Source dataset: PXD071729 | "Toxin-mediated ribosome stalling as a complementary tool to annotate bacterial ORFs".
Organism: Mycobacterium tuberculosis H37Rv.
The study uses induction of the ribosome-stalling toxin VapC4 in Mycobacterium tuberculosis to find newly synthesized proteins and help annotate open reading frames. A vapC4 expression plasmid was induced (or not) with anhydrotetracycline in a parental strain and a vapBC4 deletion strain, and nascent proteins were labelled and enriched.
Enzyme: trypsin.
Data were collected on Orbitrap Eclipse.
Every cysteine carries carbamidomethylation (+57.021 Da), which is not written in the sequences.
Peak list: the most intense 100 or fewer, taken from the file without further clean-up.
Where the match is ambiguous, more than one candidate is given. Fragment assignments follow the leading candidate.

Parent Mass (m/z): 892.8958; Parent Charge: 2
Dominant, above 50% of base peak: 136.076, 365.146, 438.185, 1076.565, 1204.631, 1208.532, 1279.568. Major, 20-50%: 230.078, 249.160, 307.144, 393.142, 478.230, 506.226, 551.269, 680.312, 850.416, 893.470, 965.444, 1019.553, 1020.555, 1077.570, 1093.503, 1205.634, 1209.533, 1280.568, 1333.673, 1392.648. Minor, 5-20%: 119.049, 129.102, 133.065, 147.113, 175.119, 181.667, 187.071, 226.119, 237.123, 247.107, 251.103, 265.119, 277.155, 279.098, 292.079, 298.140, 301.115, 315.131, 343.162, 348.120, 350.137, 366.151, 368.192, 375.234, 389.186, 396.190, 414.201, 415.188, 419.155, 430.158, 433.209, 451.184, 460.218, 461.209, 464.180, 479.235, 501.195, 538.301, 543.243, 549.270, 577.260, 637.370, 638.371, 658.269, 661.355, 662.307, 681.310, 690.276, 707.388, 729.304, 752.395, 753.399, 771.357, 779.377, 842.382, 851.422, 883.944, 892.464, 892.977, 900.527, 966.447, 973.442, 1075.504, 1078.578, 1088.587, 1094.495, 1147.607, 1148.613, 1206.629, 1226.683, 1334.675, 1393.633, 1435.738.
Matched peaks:
y(1) 147.113
y(2) 307.144
y(3) 438.185
y(4) 551.269
y(5) 680.312
y(6) 779.377
y(7) 850.416
y(8) 965.444
y(9) 1093.503
y(10) 1208.532
y(11) 1279.568
y(12) 1392.648
b(3) 230.078
b(4) 393.142
b(5) 506.226
b(6) 577.260
y(1)-18 129.102
y(5)-18 662.307
a(4) 365.146
a(5) 478.230
a(6) 549.270
int. YL-28 249.160
int. DY-28 251.103
int. YL 277.155
int. DY 279.098
int. MC 292.079
int. ADQ 315.131
int. QDAV 414.201
int. ADQD 430.158
imm Y 136.076
a(4) iso1 366.151
a(5) iso1 479.235
y(5) iso1 681.310
y(7) iso1 851.422
y(8) iso1 966.447
y(10) iso1 1209.533
y(11) iso1 1280.568
Matches:
#1 GGDYLADQDAVEIMCK, probability 99%
Mods: only the fixed ones; Molecular formula: C74H117N19O28S2; Theoretical neutral mass: 1783.7757 Da; Mass error: +0.8 ppm; Intensity explained: 53%; Protein: Succinate dehydrogenase flavoprotein subunit (sdhA, O53370); Protein's organism: Mycobacterium tuberculosis; Order not fixed by the main ion series: G1-D3
Apparently also in the isolation window: GEYTEGAGPGIDVYSLR [z=2] - y(1) 175.119, b(2) 187.071, b(3) 350.137, y(3) 375.234, b(4) 451.184, y(4) 538.301, y(5) 637.370, y(6) 752.395, y(9) 1019.553, y(11) 1147.607, y(12) 1204.631, y(13) 1333.673